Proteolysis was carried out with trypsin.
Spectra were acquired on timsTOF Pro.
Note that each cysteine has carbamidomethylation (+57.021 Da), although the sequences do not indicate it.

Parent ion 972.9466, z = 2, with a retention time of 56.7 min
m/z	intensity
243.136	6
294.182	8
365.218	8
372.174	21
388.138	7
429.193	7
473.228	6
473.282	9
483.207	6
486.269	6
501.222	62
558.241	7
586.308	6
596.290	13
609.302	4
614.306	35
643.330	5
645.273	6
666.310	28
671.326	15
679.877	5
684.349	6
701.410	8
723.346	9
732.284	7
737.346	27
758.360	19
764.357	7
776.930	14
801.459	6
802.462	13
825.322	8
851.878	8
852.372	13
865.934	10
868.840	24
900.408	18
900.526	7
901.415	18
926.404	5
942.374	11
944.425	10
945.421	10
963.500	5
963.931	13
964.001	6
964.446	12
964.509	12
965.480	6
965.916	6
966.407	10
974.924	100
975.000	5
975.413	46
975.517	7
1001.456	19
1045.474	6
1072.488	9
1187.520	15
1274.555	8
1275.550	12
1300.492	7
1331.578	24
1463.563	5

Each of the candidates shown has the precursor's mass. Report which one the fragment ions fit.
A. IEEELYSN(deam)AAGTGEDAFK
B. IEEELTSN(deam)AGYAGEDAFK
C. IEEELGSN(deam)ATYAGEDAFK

Choice C (IEEELGSN(deam)ATYAGEDAFK). Ion matches (b and y): 9 for A, 12 for B and 19 for C.

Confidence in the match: secure, 98%
Fragment ions:
y(2)	294.18
y(3)	365.22
y(6)	666.31
y(7)	737.35
y(8)	900.41
y(9)	1001.46
y(10)	1072.49
y(11)	1187.52
y(12)	1274.56
y(13)	1331.58
y(16)(2+)	851.88
b(2)	243.14
b(3)	372.17
b(4)	501.22
b(5)	614.31
b(6)	671.33
b(7)	758.36
b(9)	944.43
b(10)	1045.47
b(4)-H2O	483.21
b(5)-H2O	596.29
b(9)-H2O	926.40
a(4)	473.23
a(5)	586.31
a(6)	643.33
prec-H2O(2+)	963.93
int. EEE	388.14
y(16)(2+) 13C	852.37
y(8) 13C	901.42
b(9) 13C	945.42
y(12) 13C	1275.55